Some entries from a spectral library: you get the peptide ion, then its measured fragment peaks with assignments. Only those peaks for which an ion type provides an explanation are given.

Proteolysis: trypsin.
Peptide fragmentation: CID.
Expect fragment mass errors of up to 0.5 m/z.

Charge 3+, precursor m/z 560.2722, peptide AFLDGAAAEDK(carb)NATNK
[
219.07|9 [b2]
261.15|3 [y2]
332.15|6 [b3]
362.22|4 [y3]
433.24|5 [y4]
547.19|14 [y5]
575.27|4 [b6]
646.42|5 [b7]
674.53|21 [y13++]
709.57|12 [b14++]
717.36|4 [b8]
722.24|19 [y14-H2O++ or y14-NH3++]
731.06|100 [y14++]
833.48|3 [y7]
]
Reliability: 0.90

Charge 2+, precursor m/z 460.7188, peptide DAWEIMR
[
175.05|5 [y1]
187.07|16 [b2]
306.18|16 [y2]
355.14|9 [b3-H2O]
367.74|100 [y5++]
373.14|32 [b3]
419.32|35 [y3]
451.69|27 [precursor-H2O++]
502.25|19 [b4]
548.33|91 [y4]
549.25|2 [y4 isotope]
597.23|6 [b5-H2O]
615.30|14 [b5]
734.46|85 [y5]
735.43|4 [y5 isotope]
746.41|9 [b6]
]
Reliability: 0.99